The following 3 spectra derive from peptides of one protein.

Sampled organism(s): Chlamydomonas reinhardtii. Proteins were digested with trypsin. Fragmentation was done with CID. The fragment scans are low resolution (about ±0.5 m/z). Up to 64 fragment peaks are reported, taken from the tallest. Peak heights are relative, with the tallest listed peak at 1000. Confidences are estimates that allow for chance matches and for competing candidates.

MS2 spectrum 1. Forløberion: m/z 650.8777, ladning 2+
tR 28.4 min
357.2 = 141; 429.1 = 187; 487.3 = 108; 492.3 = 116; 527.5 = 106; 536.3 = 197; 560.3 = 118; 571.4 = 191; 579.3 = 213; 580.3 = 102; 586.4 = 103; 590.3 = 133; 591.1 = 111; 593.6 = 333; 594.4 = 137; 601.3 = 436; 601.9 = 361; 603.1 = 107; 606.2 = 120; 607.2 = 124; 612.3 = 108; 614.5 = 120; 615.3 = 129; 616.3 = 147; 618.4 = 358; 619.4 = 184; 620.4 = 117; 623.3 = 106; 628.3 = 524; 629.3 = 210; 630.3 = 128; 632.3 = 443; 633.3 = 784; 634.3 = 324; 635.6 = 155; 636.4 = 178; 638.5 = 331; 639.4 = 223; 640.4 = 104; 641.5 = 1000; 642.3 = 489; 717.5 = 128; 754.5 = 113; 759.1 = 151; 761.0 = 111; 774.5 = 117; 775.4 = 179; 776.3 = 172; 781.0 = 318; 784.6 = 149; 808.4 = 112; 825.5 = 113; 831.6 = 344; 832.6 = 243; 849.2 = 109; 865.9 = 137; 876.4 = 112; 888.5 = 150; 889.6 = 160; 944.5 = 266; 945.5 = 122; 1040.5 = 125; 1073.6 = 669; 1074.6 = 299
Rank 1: VKELNTELNLK
Confidence: 99%
Peak assignments:
357.2 = 141 = b3; 429.1 = 187 = ?; 487.3 = 108 = y4; 492.3 = 116 = ?; 527.5 = 106 = ?; 536.3 = 197 = ?; 560.3 = 118 = ?; 571.4 = 191 = ?; 579.3 = 213 = ?; 580.3 = 102 = ?; 586.4 = 103 = ?; 590.3 = 133 = ?; 591.1 = 111 = ?; 593.6 = 333 = ?; 594.4 = 137 = ?; 601.3 = 436 = y10 2+; 601.9 = 361 = ?; 603.1 = 107 = ?; 606.2 = 120 = ?; 607.2 = 124 = ?; 612.3 = 108 = ?; 614.5 = 120 = ?; 615.3 = 129 = ?; 616.3 = 147 = y5; 618.4 = 358 = ?; 619.4 = 184 = ?; 620.4 = 117 = ?; 623.3 = 106 = ?; 628.3 = 524 = ?; 629.3 = 210 = ?; 630.3 = 128 = ?; 632.3 = 443 = ?; 633.3 = 784 = ?; 634.3 = 324 = ?; 635.6 = 155 = ?; 636.4 = 178 = ?; 638.5 = 331 = ?; 639.4 = 223 = ?; 640.4 = 104 = ?; 641.5 = 1000 = p-H2O 2+; 642.3 = 489 = ?; 717.5 = 128 = y6; 754.5 = 113 = ?; 759.1 = 151 = ?; 761.0 = 111 = ?; 774.5 = 117 = ?; 775.4 = 179 = ?; 776.3 = 172 = ?; 781.0 = 318 = ?; 784.6 = 149 = ?; 808.4 = 112 = ?; 825.5 = 113 = ?; 831.6 = 344 = y7; 832.6 = 243 = ?; 849.2 = 109 = ?; 865.9 = 137 = ?; 876.4 = 112 = ?; 888.5 = 150 = ?; 889.6 = 160 = ?; 944.5 = 266 = y8; 945.5 = 122 = y8 13C; 1040.5 = 125 = ?; 1073.6 = 669 = y9; 1074.6 = 299 = y9 13C

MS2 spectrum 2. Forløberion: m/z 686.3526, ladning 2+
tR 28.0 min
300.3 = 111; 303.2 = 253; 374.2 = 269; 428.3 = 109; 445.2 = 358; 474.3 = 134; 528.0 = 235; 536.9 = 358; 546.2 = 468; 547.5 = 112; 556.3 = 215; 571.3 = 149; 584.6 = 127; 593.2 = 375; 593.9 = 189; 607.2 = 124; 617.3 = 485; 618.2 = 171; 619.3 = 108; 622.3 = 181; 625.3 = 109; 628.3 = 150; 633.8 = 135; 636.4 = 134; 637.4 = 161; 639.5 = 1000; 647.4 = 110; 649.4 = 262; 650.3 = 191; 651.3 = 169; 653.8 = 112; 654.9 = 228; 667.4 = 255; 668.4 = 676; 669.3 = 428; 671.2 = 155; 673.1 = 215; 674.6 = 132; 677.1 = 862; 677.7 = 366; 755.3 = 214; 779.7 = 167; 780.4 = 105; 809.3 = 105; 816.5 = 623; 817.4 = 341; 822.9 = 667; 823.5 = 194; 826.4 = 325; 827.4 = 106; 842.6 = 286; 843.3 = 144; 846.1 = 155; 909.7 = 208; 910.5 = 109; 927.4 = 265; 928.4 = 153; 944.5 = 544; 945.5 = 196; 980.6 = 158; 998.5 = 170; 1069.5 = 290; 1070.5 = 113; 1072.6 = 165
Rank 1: DALQQQAATAAGAR
Confidence: 99%
Peak assignments:
300.3 = 111 = b3 or y7-H2O 2+; 303.2 = 253 = y3; 374.2 = 269 = y4; 428.3 = 109 = b4; 445.2 = 358 = y5; 474.3 = 134 = ?; 528.0 = 235 = ?; 536.9 = 358 = y11 2+; 546.2 = 468 = y6; 547.5 = 112 = ?; 556.3 = 215 = b5; 571.3 = 149 = ?; 584.6 = 127 = ?; 593.2 = 375 = y12 2+; 593.9 = 189 = ?; 607.2 = 124 = ?; 617.3 = 485 = y7; 618.2 = 171 = y7 13C; 619.3 = 108 = ?; 622.3 = 181 = ?; 625.3 = 109 = ?; 628.3 = 150 = ?; 633.8 = 135 = ?; 636.4 = 134 = ?; 637.4 = 161 = ?; 639.5 = 1000 = ?; 647.4 = 110 = ?; 649.4 = 262 = ?; 650.3 = 191 = ?; 651.3 = 169 = ?; 653.8 = 112 = ?; 654.9 = 228 = ?; 667.4 = 255 = b6-NH3; 668.4 = 676 = ?; 669.3 = 428 = ?; 671.2 = 155 = ?; 673.1 = 215 = ?; 674.6 = 132 = ?; 677.1 = 862 = p-H2O 2+; 677.7 = 366 = ?; 755.3 = 214 = b7; 779.7 = 167 = ?; 780.4 = 105 = ?; 809.3 = 105 = ?; 816.5 = 623 = y9; 817.4 = 341 = y9 13C; 822.9 = 667 = ?; 823.5 = 194 = ?; 826.4 = 325 = b8; 827.4 = 106 = b8 13C; 842.6 = 286 = ?; 843.3 = 144 = ?; 846.1 = 155 = ?; 909.7 = 208 = ?; 910.5 = 109 = ?; 927.4 = 265 = b9; 928.4 = 153 = b9 13C; 944.5 = 544 = y10; 945.5 = 196 = y10 13C; 980.6 = 158 = b10-H2O; 998.5 = 170 = b10; 1069.5 = 290 = b11; 1070.5 = 113 = b11 13C; 1072.6 = 165 = y11

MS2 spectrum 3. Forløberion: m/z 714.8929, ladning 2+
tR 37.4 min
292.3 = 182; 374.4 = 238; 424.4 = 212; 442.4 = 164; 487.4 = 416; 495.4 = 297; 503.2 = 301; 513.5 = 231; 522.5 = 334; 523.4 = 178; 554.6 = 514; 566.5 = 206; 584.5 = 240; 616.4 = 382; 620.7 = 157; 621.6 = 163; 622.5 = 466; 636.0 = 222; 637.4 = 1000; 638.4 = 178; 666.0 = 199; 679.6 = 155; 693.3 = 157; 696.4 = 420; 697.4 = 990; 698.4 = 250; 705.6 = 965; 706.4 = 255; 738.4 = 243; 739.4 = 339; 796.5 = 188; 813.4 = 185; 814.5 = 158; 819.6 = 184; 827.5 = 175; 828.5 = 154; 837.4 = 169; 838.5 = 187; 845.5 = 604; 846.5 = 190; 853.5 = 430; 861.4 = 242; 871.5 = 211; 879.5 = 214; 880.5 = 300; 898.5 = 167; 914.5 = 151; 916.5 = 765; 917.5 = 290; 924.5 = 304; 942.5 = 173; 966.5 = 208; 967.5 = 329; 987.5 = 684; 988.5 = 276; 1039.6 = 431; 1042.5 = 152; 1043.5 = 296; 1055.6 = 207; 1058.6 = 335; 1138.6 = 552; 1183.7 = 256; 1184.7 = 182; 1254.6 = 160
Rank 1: VASLAAAQTELQAR
Confidence: 99%
Peak assignments:
292.3 = 182 = ?; 374.4 = 238 = y3; 424.4 = 212 = ?; 442.4 = 164 = b5; 487.4 = 416 = y4; 495.4 = 297 = b6-H2O; 503.2 = 301 = ?; 513.5 = 231 = ?; 522.5 = 334 = ?; 523.4 = 178 = ?; 554.6 = 514 = ?; 566.5 = 206 = ?; 584.5 = 240 = b7; 616.4 = 382 = y5; 620.7 = 157 = ?; 621.6 = 163 = ?; 622.5 = 466 = ?; 636.0 = 222 = ?; 637.4 = 1000 = ?; 638.4 = 178 = ?; 666.0 = 199 = ?; 679.6 = 155 = ?; 693.3 = 157 = ?; 696.4 = 420 = ?; 697.4 = 990 = ?; 698.4 = 250 = ?; 705.6 = 965 = p-H2O 2+; 706.4 = 255 = ?; 738.4 = 243 = ?; 739.4 = 339 = ?; 796.5 = 188 = b9-NH3; 813.4 = 185 = b9; 814.5 = 158 = ?; 819.6 = 184 = ?; 827.5 = 175 = y7-H2O; 828.5 = 154 = ?; 837.4 = 169 = ?; 838.5 = 187 = ?; 845.5 = 604 = y7; 846.5 = 190 = y7 13C; 853.5 = 430 = ?; 861.4 = 242 = ?; 871.5 = 211 = ?; 879.5 = 214 = ?; 880.5 = 300 = ?; 898.5 = 167 = y8-H2O; 914.5 = 151 = a10; 916.5 = 765 = y8; 917.5 = 290 = y8 13C; 924.5 = 304 = b10-H2O; 942.5 = 173 = b10; 966.5 = 208 = ?; 967.5 = 329 = ?; 987.5 = 684 = y9; 988.5 = 276 = y9 13C; 1039.6 = 431 = ?; 1042.5 = 152 = ?; 1043.5 = 296 = ?; 1055.6 = 207 = b11; 1058.6 = 335 = y10; 1138.6 = 552 = ?; 1183.7 = 256 = b12; 1184.7 = 182 = b12 13C; 1254.6 = 160 = b13

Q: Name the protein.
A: GRIP domain-containing protein (CHLRE_05g236050v5, A0A2K3DSS4).